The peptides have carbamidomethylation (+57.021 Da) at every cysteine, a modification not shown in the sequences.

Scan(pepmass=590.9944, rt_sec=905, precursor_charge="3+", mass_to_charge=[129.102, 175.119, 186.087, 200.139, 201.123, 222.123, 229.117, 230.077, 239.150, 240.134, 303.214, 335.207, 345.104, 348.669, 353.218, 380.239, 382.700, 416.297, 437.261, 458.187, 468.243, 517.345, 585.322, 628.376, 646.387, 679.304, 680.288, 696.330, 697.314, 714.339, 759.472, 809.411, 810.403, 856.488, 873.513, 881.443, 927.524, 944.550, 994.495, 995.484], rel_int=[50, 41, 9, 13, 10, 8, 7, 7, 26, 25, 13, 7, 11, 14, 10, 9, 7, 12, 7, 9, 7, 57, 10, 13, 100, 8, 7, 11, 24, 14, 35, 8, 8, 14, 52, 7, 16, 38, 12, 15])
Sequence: QKLDNDLANIETLKR (99%)
Calculated mass: 1769.9636 Da; Precursor mass error: -1.2 ppm; Bonds covered: 9 of 14; From protein: Uncharacterized protein (Cthe_1101, A3DEF4); Residues: 51-65; Protein's organism: Acetivibrio thermocellus; Order not fixed by the main ion series: Q1-D6
Peak labels: 175.12 y1, 303.21 y2, 416.30 y3, 517.35 y4, 646.39 y5, 759.47 y6, 380.24 y6 2+, 873.51 y7, 437.26 y7 2+, 944.55 y8, 714.34 b6, 200.14 y3-NH3 2+, 628.38 y5-H2O, 856.49 y7-NH3, 927.52 y8-NH3, 239.15 b2-H2O, 240.13 b2-NH3, 353.22 b3-NH3, 468.24 b4-NH3, 696.33 b6-H2O, 697.31 b6-NH3, 348.67 b6-H2O 2+, 809.41 b7-H2O, 810.40 b7-NH3, 881.44 b8-NH3, 994.50 b9-H2O, 995.48 b9-NH3, 585.32 p-NH3 3+, 186.09 int AN, 201.12 int LD-CO, 229.12 int LD, 230.08 int DN, 345.10 int DND, 458.19 int LDND

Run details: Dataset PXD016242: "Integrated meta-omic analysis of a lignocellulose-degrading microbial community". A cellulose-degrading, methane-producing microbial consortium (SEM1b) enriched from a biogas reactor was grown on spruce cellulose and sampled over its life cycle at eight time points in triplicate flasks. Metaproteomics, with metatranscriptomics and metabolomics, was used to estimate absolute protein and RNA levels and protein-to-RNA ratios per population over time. Sample conditions: organism: SEM1b microbial consortium (Ruminiclostridium thermocellum, Coprothermobacter proteolyticus, Methanothermobacter thermautotrophicus and others); material: cells from culture; medium: spruce cellulose medium; time: 18 h. Digestion enzyme: trypsin. The mass spectrometer used was Q Exactive, with HCD as the fragmentation method.